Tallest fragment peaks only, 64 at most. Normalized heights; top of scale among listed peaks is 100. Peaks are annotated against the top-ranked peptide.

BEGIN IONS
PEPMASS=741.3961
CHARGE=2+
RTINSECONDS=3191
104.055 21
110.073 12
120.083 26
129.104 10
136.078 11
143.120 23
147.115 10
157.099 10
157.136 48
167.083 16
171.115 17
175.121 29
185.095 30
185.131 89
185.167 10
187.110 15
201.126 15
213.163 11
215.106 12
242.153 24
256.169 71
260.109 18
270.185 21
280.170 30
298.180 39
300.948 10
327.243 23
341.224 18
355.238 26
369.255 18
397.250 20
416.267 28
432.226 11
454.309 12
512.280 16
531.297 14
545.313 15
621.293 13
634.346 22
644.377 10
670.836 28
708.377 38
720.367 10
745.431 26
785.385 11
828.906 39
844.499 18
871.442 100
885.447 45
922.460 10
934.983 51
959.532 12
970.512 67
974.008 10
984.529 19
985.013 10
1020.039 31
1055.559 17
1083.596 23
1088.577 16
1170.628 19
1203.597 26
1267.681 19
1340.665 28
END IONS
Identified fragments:
- imm(Y), 136.078
- y1, 175.121
- a2, 187.110
- b2, 215.106
- internal-PSL-18, 280.170
- internal-PSL, 298.180
- internal-PSLV, 397.250
- y3, 432.226
- b5, 512.280
- y4, 545.313
- y10^2, 634.346
- y5, 708.377
- y6, 871.442
- y7, 970.512
- y8, 1083.596
- y9, 1170.628
- y10, 1267.681
Top hit: VDPSLVYYIQER
Estimated confidence: near certain, 99%
Mods: none
Calculated mass: 1480.7562 Da
Precursor mass error: +14.5 ppm
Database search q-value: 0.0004
Measured neutral mass: 1480.778 Da
Residues the ladder does not order: V1-D2, Q10-E11

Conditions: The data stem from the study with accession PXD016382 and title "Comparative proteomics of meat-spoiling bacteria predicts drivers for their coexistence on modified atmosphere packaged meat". Recorded for this sample: material: bacterial cells; medium: meat simulation medium; time: exponential growth phase. Proteins were proteolysed with trypsin. Mass spectrometer Q Exactive HF-X, fragmentation HCD.